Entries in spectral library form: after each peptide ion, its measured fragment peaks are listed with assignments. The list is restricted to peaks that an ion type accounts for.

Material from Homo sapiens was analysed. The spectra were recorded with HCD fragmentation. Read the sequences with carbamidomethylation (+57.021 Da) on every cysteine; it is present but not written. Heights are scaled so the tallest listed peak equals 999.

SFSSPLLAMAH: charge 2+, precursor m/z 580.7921
```text
- 110.071;176 [immonium H]
- 120.081;404 [immonium F]
- 156.076;174 [y1]
- 157.133;242 [LA-28 internal]
- 183.150;79 [PL-28 internal]
- 185.092;59 [SP internal]
- 185.128;129 [LA internal]
- 207.112;999 [a2]
- 211.144;74 [PL internal]
- 227.114;89 [y2]
- 235.108;375 [b2]
- 304.128;161 [b3-18]
- 322.139;49 [b3]
- 324.228;62 [PLL internal]
- 358.148;93 [y3]
- 376.710;125 [y7^2+]
- 395.266;75 [PLLA internal]
- 429.189;138 [y4]
- 526.305;54 [PLLAM internal]
- 542.271;144 [y5]
- 571.785;50 [p-18^2+]
- 597.344;79 [PLLAMA internal]
- 655.360;49 [y6]
- 752.411;325 [y7]
- 839.443;94 [y8]
- 926.473;240 [y9]
```
Estimated confidence: very high

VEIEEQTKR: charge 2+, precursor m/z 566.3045
```text
- 175.119;173 [y1]
- 201.123;527 [a2]
- 215.139;106 [EI-28 internal]
- 225.123;19 [EI-18 internal]
- 229.118;794 [b2]
- 241.081;16 [EE-18 internal]
- 243.134;96 [EI internal]
- 259.092;25 [EE internal]
- 303.214;43 [y2]
- 322.179;28 [y5-18^2+]
- 331.185;35 [y5^2+]
- 342.202;74 [b3]
- 354.165;12 [EIE-18 internal]
- 372.176;35 [EIE internal]
- 386.700;50 [y6-18^2+]
- 395.706;88 [y6^2+]
- 404.261;92 [y3]
- 443.247;25 [y7-18^2+]
- 452.248;634 [y7^2+]
- 471.244;36 [b4]
- 507.764;238 [y8-18^2+]
- 514.312;14 [y4-18]
- 515.293;15 [y4-17]
- 516.770;278 [y8^2+]
- 532.320;192 [y4]
- 557.302;36 [p-18^2+]
- 557.792;25 [p-17^2+]
- 643.352;35 [y5-18]
- 644.337;32 [y5-17]
- 661.362;451 [y5]
- 772.395;54 [y6-18]
- 773.384;42 [y6-17]
- 790.404;820 [y6]
- 885.479;28 [y7-18]
- 886.459;44 [y7-17]
- 903.489;999 [y7]
- 1014.518;46 [y8-18]
- 1032.530;184 [y8]
```
Estimated confidence: very high

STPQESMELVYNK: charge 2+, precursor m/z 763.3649
```text
- 129.103;22 [y1-18]
- 147.114;19 [y1]
- 161.093;28 [a2]
- 189.088;43 [b2]
- 198.124;12 [PQ-28 internal]
- 226.120;83 [PQ internal]
- 261.157;39 [y2]
- 355.163;46 [PQE internal]
- 424.222;94 [y3]
- 442.195;11 [PQES internal]
- 523.293;30 [y4]
- 525.232;11 [b5-18]
- 543.244;13 [b5]
- 636.375;17 [y5]
- 660.323;17 [y11-18^2+]
- 660.817;56 [y11-17^2+]
- 669.327;999 [y11^2+]
- 719.851;16 [y12^2+]
- 754.361;81 [p-18^2+]
- 765.417;21 [y6]
- 896.456;20 [y7]
- 983.494;61 [y8]
- 1112.535;70 [y9]
- 1240.597;18 [y10]
- 1337.656;55 [y11]
```
Estimated confidence: very high

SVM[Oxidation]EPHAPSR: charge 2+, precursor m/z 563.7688
```text
- 159.113;417 [a2]
- 175.118;58 [y1]
- 187.107;154 [b2]
- 207.124;17 [PH-28 internal]
- 235.118;57 [PH internal]
- 249.089;46 [M[Oxidation]E-28 internal]
- 259.074;51 [M[Oxidation]E-18 internal]
- 270.144;53 [b3-64]
- 277.085;215 [M[Oxidation]E internal]
- 284.153;18 [y5^2+]
- 332.679;281 [y6^2+]
- 334.142;173 [b3]
- 359.203;418 [y3]
- 388.192;64 [y7-18^2+]
- 399.186;54 [b4-64]
- 430.241;286 [y4]
- 438.718;182 [y8-64^2+]
- 461.712;30 [y8-18^2+]
- 463.185;54 [b4]
- 470.719;440 [y8^2+]
- 520.250;63 [y9^2+]
- 531.769;418 [p-64^2+]
- 567.301;120 [y5]
- 647.326;25 [y6-17]
- 664.351;999 [y6]
- 704.337;15 [b7-64]
- 740.333;54 [a7]
- 768.331;69 [b7]
- 775.381;26 [y7-18]
- 793.394;256 [y7]
- 876.432;176 [y8-64]
- 940.430;237 [y8]
```
Estimated confidence: very high

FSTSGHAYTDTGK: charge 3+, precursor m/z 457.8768
```text
- 110.071;178 [immonium H]
- 120.080;999 [immonium F]
- 129.102;141 [y1-18]
- 130.086;88 [y1-17]
- 136.075;80 [immonium Y]
- 147.112;101 [y1]
- 161.091;37 [ST-28 internal]
- 167.092;27 [GH-28 internal]
- 171.076;17 [ST-18 internal]
- 189.086;29 [ST internal]
- 195.087;38 [GH internal]
- 204.133;66 [y2]
- 207.112;136 [a2]
- 235.106;31 [b2]
- 305.181;176 [y3]
- 446.710;76 [y8^2+]
- 475.218;44 [y9^2+]
- 518.736;66 [y10^2+]
- 521.253;31 [y5]
- 569.259;102 [y11^2+]
- 603.771;27 [y12-18^2+]
- 612.775;128 [y12^2+]
- 684.316;64 [y6]
- 755.349;106 [y7]
- 949.430;32 [y9]
- 1036.462;27 [y10]
```
Estimated confidence: very high